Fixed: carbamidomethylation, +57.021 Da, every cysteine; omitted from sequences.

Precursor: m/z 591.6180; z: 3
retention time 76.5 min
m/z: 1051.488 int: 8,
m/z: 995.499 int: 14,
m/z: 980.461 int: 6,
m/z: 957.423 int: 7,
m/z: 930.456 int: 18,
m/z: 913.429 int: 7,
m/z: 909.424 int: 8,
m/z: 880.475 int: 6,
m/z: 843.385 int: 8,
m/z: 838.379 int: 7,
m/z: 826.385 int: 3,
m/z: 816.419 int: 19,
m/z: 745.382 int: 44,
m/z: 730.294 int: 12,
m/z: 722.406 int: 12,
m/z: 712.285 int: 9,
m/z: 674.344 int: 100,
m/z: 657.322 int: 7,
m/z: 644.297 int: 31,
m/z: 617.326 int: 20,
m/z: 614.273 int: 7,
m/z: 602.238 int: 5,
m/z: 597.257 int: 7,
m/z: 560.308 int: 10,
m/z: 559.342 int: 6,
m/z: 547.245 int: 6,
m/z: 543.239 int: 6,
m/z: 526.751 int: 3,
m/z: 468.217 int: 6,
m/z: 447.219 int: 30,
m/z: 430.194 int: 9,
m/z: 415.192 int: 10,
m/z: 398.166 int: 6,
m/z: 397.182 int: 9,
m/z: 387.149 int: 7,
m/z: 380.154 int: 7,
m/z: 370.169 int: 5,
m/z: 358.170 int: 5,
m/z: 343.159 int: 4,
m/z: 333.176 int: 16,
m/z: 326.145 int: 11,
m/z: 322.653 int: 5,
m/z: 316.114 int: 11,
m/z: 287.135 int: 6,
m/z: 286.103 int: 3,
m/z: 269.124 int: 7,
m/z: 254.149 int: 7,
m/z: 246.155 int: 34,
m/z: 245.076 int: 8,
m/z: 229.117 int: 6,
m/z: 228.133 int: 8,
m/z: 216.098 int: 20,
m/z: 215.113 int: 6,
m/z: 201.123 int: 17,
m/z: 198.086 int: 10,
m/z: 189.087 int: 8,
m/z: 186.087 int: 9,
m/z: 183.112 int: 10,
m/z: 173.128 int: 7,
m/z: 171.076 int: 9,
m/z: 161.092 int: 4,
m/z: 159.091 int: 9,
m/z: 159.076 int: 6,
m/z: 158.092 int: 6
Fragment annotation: 333.176 is y3, 447.219 is y4, 560.308 is y5, 617.326 is y6, 674.344 is y7, 745.382 is y8, 816.419 is y9, 930.456 is y10, 216.098 is b3, 415.192 is b5, 730.294 is b8, 843.385 is b9, 957.423 is b10, 430.194 is y4-NH3, 657.322 is y7-NH3, 913.429 is y10-NH3, 198.086 is b3-H2O, 326.145 is b4-H2O, 397.182 is b5-H2O, 398.166 is b5-NH3, 468.217 is b6-H2O, 597.257 is b7-H2O, 712.285 is b8-H2O, 158.092 is int NA-CO, 159.076 is int AS, 186.087 is int NA, 228.133 is int IN, 229.117 is int DI, 245.076 is int ED, 269.124 is int ASQ-H2O, 287.135 is int ASQ, 316.114 is int AED, 343.159 is int DIN, 358.170 is int ASQA, 387.149 is int AAED
Proposed peptides:
1. GASQAAEDINAAGGINGEK 99%
Precursor error: -0.8 ppm
Share of listed intensity explained: 65%
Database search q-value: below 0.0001
Species: Pseudomonas aeruginosa
Measured neutral mass: 1771.832 Da
Order taken from the database: G1-S3, Q4-A5, A6-D8, G17-K19
Likely co-fragmented peptide: LSANWM[Oxidation]AAAGHPGEDAR, 3+, precursor 590.61. Ions: 201.123 is b2, 246.155 is y2, 547.245 is y5, 644.297 is y6, 838.379 is y8, 1051.488 is y11

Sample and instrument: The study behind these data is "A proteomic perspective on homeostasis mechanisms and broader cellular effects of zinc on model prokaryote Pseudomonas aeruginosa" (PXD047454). Species of origin: Pseudomonas aeruginosa PAO1. Sample details: material: cells; medium: M9 minimal medium; time: 16 h (mid-log phase). Digest: trypsin. The measurements were made on Q Exactive.